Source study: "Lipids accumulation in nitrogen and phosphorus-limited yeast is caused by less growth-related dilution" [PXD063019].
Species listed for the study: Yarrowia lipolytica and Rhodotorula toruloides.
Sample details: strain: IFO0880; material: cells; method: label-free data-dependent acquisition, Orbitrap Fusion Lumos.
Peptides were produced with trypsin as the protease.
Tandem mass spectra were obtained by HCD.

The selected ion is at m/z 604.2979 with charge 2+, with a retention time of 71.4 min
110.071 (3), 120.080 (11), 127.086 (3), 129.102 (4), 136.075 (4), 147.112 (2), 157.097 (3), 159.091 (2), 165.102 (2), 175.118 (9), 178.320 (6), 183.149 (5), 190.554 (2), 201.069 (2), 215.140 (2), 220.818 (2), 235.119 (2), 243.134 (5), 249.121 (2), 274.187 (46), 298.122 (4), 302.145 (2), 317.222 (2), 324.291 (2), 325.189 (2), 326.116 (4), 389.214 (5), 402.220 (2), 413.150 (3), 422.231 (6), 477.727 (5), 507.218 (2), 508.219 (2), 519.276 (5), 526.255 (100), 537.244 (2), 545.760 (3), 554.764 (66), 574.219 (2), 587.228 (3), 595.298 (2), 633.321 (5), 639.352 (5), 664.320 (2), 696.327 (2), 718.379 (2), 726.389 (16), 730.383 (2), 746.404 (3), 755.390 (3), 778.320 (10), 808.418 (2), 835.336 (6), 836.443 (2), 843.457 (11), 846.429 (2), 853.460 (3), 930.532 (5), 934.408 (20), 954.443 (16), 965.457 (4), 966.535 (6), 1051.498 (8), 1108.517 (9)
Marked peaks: 175.12 y1 | 274.19 y2 | 389.21 y3 | 639.35 y5 | 726.39 y6 | 954.44 y7 | 477.73 y7(2+) | 1051.50 y8 | 526.26 y8(2+) | 1108.52 y9 | 554.76 y9(2+) | 157.10 b2 | 934.41 b8 | 545.76 y9-18(2+) | 129.10 a2 | 595.30 parent-18(2+) | 298.12 internal PC(+125.05)-28 | 326.12 internal PC(+125.05) | 413.15 internal PC(+125.05)S | 778.32 internal PC(+125.05)SIHD | 110.07 imm. H
Best candidate: VGPC(+125.05)SIHDVR (0.99)
PTMs: N-ethylmaleimide on C4
Error: -0.2 ppm
Explained intensity: 71%
Bond coverage: 8 of 9
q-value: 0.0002
Observed mass: 1206.581 Da